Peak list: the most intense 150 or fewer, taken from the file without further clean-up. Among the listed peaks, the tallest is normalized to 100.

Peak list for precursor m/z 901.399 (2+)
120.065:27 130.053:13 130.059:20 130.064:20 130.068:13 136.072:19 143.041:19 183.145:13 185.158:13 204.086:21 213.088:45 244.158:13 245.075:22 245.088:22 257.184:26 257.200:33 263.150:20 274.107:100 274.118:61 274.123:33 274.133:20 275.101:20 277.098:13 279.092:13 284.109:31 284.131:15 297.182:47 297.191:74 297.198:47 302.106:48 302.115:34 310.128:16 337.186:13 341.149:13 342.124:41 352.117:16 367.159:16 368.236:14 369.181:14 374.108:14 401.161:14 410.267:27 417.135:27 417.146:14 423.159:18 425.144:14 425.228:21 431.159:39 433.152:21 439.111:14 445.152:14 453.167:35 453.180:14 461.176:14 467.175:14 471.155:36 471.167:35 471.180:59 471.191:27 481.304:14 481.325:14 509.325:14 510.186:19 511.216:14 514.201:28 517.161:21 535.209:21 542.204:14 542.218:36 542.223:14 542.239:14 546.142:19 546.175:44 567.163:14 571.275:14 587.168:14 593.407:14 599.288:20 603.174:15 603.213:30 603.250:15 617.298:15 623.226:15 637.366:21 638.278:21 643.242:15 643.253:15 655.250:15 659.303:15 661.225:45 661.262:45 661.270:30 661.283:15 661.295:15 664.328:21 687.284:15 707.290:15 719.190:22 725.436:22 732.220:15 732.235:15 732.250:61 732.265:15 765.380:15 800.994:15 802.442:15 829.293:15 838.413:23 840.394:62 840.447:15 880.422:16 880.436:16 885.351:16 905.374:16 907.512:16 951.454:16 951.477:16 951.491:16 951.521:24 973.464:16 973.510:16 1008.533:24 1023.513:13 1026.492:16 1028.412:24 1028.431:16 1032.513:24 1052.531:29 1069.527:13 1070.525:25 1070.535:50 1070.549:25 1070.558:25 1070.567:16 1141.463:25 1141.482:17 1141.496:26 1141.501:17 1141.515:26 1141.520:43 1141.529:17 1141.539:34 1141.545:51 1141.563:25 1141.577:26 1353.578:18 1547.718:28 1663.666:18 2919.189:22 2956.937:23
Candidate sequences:
* DWDEDAPAKIPDEEAT: 99%
Share of listed intensity explained: 17%; Bond coverage: 10 of 15; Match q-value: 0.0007; Protein: Calnexin (CANX, P27824); Location: 303-318; Observed mass: 1800.783 Da
Peaks accounted for: y1 at 120.065, y6 at 661.270, y9 at 973.464, y10 at 1070.535, y11 at 1141.577, b2 at 302.115, b3 at 417.135, b4 at 546.175, b5 at 661.225, b6 at 732.250, b7 at 829.293, b9 at 1028.431, b10 at 1141.515, b10++ at 571.275, b12 at 1353.578, y6-H2O at 643.253, y10-H2O at 1052.531, b2-H2O at 284.109, a2 at 274.118

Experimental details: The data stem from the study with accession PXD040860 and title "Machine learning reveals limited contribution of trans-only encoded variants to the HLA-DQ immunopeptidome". Sample species: Homo sapiens. Sample conditions: run type: fraction series; strain: IHW09031; material: HLA-homozygous B lymphoblastoid cells; medium: RPMI with 15% fetal bovine serum and sodium pyruvate; extract: HLA-DQ-bound peptides (SPVL3 antibody affinity eluate); fraction: RP-HPLC fraction 20. The spectra come from peptides that were not subjected to protease digestion. MS used: TripleTOF 5600.